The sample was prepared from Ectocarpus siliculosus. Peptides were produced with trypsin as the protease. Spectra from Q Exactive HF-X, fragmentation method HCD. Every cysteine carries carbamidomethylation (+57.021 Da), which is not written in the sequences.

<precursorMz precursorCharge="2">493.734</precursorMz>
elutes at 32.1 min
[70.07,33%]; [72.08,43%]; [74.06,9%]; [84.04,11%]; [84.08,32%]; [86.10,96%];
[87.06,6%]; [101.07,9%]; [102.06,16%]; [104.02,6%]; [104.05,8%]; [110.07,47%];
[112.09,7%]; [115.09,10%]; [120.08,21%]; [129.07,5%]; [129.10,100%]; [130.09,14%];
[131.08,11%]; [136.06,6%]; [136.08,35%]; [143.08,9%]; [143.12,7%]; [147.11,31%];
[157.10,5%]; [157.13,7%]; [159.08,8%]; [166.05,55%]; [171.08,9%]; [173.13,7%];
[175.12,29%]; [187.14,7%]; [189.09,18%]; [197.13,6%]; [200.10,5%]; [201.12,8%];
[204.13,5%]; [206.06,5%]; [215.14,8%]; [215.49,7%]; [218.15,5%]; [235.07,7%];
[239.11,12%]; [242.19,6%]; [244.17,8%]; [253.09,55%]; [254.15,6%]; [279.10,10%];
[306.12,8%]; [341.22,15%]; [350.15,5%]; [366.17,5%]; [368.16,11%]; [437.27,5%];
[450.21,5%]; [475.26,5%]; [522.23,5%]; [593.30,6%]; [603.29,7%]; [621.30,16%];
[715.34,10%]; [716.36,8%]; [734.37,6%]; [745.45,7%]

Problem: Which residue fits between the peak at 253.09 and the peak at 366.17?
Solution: Taking the difference yields 113.08, in agreement with leucine or isoleucine (L/I), residue mass 113.08.

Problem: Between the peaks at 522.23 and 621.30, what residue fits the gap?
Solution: The gap comes to 99.07. The residue that fits is valine (V), residue mass 99.07.

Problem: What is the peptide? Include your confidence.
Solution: HTEPGVLSM(ox) [firm, 99%]

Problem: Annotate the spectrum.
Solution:
166.05	y1
253.09	y2
366.17	y3
239.11	b2
368.16	b3
522.23	b5
621.30	b6
189.09	y2-CH4SO
235.07	y2-H2O
350.15	b3-H2O
603.29	b6-H2O
593.30	a6
129.10	int GV-CO
157.10	int GV
173.13	int LS-CO
201.12	int LS
254.15	int PGV
70.07	P immonium
72.08	V immonium
74.06	T immonium
84.04	E-H2O immonium
86.10	L/I immonium
102.06	E immonium
104.05	M immonium
110.07	H immonium

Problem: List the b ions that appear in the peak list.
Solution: b2, b3, b5 and b6.

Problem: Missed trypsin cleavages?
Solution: Count: 0.

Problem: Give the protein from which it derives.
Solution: Peptidyl-prolyl cis-trans isomerase (Esi_0014_0052, D8LET8), residues 99 to 107.